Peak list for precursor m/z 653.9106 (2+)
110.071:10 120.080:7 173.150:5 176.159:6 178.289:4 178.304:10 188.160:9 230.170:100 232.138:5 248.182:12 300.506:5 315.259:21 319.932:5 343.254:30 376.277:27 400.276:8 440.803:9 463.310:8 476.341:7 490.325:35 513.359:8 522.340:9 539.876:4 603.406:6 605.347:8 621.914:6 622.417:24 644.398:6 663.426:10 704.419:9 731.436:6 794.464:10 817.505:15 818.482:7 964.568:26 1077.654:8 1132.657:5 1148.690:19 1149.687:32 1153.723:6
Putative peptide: (tmt)-LFLVNN(deam)K(tmt)
ID confidence: moderate, 75%
Runners-up: (tmt)-LFLVN(deam)NK(tmt) (very low, 20%)
The site of the modification is ambiguous.
Observed mass: 1305.807 Da
Ion assignments (best match):
- immonium F, 120.08
- whole tag, 230.17
- a(1), 315.26
- b(1), 343.25
- y(1), 376.28
- b(2), 490.33
- b(3), 603.41
- y(3), 605.35
- y(4), 704.42
- y(5), 817.51
- y(6), 964.57
Probably mixed in: (tmt)-IGLMSLSK(tmt) [z=2] - b(2) 400.28, y(2) 463.31, b(3) 513.36, b(4) 644.40, y(4) 663.43, b(5) 731.44, y(5) 794.46

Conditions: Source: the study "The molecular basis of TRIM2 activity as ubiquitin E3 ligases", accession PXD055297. Species listed for the study: Homo sapiens and Mus musculus. Conditions of this sample: method: TMT isobaric labelling, high pH reversed-phase fractionation, nanoLC-MS/MS DDA; fraction: fraction 7. Cleavage enzyme: trypsin. Spectra were acquired by HCD fragmentation.